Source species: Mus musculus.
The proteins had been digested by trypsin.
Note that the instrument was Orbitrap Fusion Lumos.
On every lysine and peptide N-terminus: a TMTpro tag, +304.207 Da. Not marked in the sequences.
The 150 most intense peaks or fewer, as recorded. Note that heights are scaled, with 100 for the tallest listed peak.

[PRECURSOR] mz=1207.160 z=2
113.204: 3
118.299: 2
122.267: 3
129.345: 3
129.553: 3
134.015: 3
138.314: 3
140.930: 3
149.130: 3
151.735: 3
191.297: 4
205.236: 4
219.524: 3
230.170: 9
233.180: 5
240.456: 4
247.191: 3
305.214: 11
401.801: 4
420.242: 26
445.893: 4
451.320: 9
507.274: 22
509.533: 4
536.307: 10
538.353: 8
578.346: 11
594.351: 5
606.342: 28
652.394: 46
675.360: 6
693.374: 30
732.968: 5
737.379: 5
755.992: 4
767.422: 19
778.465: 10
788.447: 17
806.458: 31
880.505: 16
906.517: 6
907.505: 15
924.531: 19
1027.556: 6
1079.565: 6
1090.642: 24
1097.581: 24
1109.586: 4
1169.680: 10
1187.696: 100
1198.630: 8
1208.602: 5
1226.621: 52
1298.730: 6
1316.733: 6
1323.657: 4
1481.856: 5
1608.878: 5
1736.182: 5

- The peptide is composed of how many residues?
  Residues: 17.

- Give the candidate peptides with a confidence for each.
  DSVSITW(+3.99)EPPLLDGGSK
Conf.: probable
Next best: -

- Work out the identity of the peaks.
  tag ion at 305.214 | b1 at 420.242 | y1 at 451.320 | b2 at 507.274 | internal PPLLD at 536.307 | y2 at 538.353 | a3 at 578.346 | y9 2+ at 594.351 | b3 at 606.342 | y4 at 652.394 | b4-H2O at 675.360 | b4 at 693.374 | y5 at 767.422 | a5 at 778.465 | b5-H2O at 788.447 | b5 at 806.458 | y6 at 880.505 | b6 at 907.505 | b7-H2O at 1079.565 | y8 at 1090.642 | b7 at 1097.581 | y9-H2O at 1169.680 | y9 at 1187.696 | a8 at 1198.630 | b8 at 1226.621 | y10-H2O at 1298.730 | y10 at 1316.733

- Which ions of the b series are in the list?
  b1, b2, b3, b4, b5, b6, b7 and b8.

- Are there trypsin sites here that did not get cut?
  No missed cleavages.

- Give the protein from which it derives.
  Titin (Ttn, A2ASS6), residues 24837 to 24853 (shared; other genes: 1).